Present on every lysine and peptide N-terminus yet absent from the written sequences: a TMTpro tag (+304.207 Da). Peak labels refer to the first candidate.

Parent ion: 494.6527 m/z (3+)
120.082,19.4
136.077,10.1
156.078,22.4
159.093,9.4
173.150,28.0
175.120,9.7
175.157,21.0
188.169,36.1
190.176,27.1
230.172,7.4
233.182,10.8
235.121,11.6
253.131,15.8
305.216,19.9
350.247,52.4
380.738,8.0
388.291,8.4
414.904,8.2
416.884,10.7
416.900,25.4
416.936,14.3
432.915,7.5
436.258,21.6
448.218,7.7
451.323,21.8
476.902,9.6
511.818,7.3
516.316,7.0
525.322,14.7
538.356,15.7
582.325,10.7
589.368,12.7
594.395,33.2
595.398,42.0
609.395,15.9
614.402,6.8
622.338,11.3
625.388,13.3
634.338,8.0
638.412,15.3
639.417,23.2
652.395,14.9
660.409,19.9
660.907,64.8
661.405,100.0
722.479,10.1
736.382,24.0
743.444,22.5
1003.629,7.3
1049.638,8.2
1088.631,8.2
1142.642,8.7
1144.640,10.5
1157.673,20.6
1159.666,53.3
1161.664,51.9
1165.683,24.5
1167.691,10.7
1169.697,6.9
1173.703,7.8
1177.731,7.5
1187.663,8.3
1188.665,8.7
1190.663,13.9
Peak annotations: [(743.444, "b4-NH3+"), (451.323, "y1+"), (305.216, "whole tag"), (609.395, "y3+"), (538.356, "y2+"), (722.479, "y4+"), (380.738, "b4++"), (516.316, "b7++"), (614.402, "b3-NH3+")]
Assignment: VRAEIASK, probable
PTMs: only the fixed ones
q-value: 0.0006
From protein: Protein Red (Ik, Q9Z1M8)
Location: 174-181
Taxon: Mus musculus
Neutral mass: 1480.936 Da
Residues whose order the peaks leave open: V1-E4

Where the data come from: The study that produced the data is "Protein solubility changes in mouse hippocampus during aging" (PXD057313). Sample source (organism): Mus musculus. Recorded for this sample: run type: fraction series; material: hippocampus; fraction: 1. Enzyme: trypsin. Note that the data were acquired on Orbitrap Exploris 480 with HCD fragmentation.